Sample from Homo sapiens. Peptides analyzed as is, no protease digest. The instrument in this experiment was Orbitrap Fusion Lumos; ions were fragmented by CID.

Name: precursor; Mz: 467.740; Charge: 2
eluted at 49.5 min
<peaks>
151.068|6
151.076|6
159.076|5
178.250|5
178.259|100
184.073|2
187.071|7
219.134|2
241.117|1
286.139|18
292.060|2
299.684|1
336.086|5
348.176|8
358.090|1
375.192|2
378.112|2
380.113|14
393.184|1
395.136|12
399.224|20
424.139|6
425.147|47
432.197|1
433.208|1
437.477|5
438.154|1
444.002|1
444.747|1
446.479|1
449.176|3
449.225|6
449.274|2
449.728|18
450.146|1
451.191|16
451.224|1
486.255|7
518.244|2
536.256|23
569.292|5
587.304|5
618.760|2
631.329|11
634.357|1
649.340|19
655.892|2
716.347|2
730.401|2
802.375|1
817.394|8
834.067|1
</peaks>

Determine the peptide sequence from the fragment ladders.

Converting the precursor at m/z 467.740 (2+) to neutral mass gives 933.465 Da.

For the y series, read from the C-terminus and start from water plus a proton (19.018):
y2 219.134: +200.116 = perhaps L/I + S, or T + V (order unknown)
y3 348.176: +129.042 = E
y4 449.225: +101.049 = T
y5 536.256: +87.031 = S
y6 649.340: +113.084 = L/I
MH+ - last y ion: 285.13 = perhaps E + R, or V + W (order unknown)

The b series is read from the N-terminus and starts from a proton (1.007):
b? 187.071: +186.064 = perhaps W, or A + D, or E + G (order unknown)
b? 286.139: +99.068 = V
b? 399.224: +113.085 = L/I
b? 486.255: +87.031 = S
b? 587.304: +101.049 = T
b? 716.347: +129.043 = E
b? 817.394: +101.047 = T
How far from the last b ion to MH+ minus water? 99.07 = V

These singly charged ions give only part of the sequence: [186.064 Da]VLSTETV. I and L are not distinguished.

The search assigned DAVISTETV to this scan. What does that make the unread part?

186.064 Da is DA, whose residues add up to 186.064.
The whole peptide comes to 933.465 Da, against 933.465 measured.

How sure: 99%
Peak assignments: 536.26: y5; 399.22: b4; 649.34: y6; 286.14: b3; 631.33: y6-H2O; 817.39: b8; 348.18: y3; 486.26: b5; 187.07: b2; 449.23: y4; 159.08: a2; 587.30: b6; 569.29: b6-H2O; 716.35: b7; 730.40: y7-H2O; 219.13: y2; 518.24: y5-H2O